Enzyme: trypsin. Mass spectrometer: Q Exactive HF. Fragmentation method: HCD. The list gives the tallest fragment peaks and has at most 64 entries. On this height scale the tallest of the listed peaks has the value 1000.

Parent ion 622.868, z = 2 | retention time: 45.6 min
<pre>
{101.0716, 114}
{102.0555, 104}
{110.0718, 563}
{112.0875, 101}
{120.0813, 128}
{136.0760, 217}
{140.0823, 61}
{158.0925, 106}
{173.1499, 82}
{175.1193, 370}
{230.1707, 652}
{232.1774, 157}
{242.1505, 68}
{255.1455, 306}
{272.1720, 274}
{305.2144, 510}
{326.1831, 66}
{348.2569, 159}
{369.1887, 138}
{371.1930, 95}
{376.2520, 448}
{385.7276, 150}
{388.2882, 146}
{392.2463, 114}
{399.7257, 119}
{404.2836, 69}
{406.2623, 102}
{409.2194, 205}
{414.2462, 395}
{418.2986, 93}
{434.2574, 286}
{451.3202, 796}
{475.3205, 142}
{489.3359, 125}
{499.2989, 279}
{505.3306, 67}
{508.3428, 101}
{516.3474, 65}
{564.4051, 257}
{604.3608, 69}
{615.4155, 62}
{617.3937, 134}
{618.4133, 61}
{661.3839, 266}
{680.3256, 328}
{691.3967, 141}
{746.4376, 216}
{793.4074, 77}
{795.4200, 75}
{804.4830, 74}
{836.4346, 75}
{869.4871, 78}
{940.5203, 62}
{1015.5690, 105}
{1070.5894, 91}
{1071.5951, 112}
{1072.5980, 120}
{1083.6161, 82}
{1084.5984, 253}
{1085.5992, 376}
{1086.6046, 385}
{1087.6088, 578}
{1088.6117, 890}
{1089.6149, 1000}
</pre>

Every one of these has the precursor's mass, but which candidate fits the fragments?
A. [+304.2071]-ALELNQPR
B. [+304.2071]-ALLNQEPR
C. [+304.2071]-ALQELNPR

Selected: C, [+304.2071]-ALQELNPR. Matched b and y ions by option: 5 for A, 5 for B and 8 for C.

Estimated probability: 0.99
Fragment annotation: 101.0716 -> immonium Q, 102.0555 -> immonium E, 112.0875 -> immonium R-NH3, 158.0925 -> y1-NH3, 175.1193 -> y1, 255.1455 -> y2-NH3, 272.1720 -> y2, 305.2144 -> whole tag, 348.2569 -> a1, 369.1887 -> y3-NH3, 376.2520 -> b1, 489.3359 -> b2, 499.2989 -> y4, 617.3937 -> b3, 746.4376 -> b4, 869.4871 -> y7